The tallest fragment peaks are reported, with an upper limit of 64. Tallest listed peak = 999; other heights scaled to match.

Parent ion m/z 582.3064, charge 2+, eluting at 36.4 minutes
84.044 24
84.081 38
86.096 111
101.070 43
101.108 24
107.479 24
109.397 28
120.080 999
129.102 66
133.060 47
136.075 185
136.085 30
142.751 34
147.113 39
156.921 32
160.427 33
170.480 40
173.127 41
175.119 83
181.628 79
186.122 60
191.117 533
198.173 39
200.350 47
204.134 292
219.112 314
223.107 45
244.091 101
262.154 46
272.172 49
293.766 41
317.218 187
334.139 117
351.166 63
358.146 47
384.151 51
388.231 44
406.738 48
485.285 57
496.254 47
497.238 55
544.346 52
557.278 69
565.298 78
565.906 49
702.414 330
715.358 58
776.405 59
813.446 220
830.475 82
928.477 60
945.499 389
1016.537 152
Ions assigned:
  147.113 y1 +K
  204.134 y2 +G
  317.218 y3 +L
  544.346 y5 +NL
  702.414 y7 +GT
  830.475 y8 +Q
  945.499 y9 +D
  1016.537 y10 +A
  219.112 b2 +FA
  334.139 b3 +D
  129.102 y1-H2O
  186.122 y2-H2O
  813.446 y8-NH3
  406.738 y8-H2O++
  928.477 y9-NH3
  191.117 a2
  244.091 internal-DQ
  84.044 Q-NH3 immonium
  84.081 K-NH3 immonium
  86.096 L/I immonium
  101.070 Q immonium
  101.108 K immonium
  120.080 F immonium
Sequence: FADQGTNLLGK
Conf.: 99%
Formula: C51H82N14O17 | Precursor error: +0.0 ppm | Share of listed intensity explained: 73% | Bond coverage: 8 of 10 | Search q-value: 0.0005

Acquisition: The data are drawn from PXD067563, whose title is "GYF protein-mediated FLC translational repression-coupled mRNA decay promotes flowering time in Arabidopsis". Sample organism: Arabidopsis thaliana. The digest was prepared with trypsin. The instrument was Orbitrap Eclipse, and the fragmentation method was HCD.